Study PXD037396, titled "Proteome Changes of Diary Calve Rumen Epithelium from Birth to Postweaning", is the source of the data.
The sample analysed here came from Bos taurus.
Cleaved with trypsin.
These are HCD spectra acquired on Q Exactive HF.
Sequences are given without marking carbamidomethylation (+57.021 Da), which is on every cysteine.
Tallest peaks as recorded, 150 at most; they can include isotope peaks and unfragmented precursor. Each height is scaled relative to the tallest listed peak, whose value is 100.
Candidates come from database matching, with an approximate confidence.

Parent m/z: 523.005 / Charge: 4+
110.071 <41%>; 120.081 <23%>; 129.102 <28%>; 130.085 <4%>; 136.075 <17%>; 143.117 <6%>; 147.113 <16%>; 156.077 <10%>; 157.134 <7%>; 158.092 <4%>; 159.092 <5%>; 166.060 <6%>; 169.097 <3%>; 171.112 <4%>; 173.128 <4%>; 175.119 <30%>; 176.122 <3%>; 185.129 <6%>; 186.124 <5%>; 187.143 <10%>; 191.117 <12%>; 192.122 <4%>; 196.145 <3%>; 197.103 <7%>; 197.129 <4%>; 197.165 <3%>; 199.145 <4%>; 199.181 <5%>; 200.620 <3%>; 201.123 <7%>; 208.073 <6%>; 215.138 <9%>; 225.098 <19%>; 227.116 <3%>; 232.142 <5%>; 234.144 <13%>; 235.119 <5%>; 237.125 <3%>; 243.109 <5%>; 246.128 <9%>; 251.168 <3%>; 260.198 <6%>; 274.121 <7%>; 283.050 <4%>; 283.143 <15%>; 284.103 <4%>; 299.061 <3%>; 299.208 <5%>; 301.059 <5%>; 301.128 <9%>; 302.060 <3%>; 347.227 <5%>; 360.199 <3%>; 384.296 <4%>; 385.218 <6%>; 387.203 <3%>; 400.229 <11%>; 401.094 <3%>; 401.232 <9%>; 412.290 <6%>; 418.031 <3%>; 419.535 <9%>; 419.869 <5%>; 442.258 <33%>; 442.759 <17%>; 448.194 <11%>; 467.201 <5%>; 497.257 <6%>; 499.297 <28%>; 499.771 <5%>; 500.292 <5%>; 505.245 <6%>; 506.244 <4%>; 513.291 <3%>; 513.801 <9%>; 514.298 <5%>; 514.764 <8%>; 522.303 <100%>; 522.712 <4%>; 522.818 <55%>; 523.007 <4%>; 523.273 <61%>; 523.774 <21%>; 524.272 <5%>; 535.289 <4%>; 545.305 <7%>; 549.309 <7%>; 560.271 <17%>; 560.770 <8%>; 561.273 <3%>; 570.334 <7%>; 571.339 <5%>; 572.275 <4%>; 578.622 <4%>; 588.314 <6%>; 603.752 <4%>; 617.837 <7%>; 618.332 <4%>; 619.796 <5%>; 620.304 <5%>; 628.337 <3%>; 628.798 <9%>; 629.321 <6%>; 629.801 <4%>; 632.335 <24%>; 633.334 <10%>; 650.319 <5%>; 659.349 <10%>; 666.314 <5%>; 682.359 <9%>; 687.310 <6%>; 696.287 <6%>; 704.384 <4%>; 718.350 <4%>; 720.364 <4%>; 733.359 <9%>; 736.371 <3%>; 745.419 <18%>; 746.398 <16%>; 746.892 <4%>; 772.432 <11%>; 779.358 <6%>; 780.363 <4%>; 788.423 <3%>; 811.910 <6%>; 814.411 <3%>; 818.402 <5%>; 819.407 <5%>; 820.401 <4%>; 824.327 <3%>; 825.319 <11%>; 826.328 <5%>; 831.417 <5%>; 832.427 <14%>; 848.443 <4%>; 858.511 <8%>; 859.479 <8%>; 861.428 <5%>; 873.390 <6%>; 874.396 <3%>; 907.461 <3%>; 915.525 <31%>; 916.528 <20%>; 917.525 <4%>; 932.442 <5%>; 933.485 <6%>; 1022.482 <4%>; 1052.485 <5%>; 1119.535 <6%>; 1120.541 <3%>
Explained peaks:
| m/z | ion |
|---|---|
| 175.119 | y1 +R |
| 499.297 | y4 +PNI |
| 442.258 | y7^2 +LRD |
| 499.771 | y8^2 +D |
| 549.309 | y9^2 +V |
| 617.837 | y10^2 +H |
| 682.359 | y11^2 +E |
| 746.398 | y12^2 +Q |
| 811.910 | y13^2 +M |
| 225.098 | b2 +SH |
| 467.201 | b4 +NQ |
| 603.752 | b10^2 |
| 158.092 | y1-NH3 |
| 385.218 | y3-NH3 |
| 197.103 | a2 |
| 523.007 | prec^4 |
| 110.071 | H immonium |
| 176.122 | y1+i |
| 442.759 | y7^2+i |
Proposed peptide: SHNQMQEHVDLRDPNIR, 0.99
Modified residues: none; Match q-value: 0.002; Protein: Collagen alpha-1(VI) chain (COL6A1, E1BI98); Residues: 666-682; Neutral mass: 2087.991 Da; Peptide ends: one end was not made by the enzyme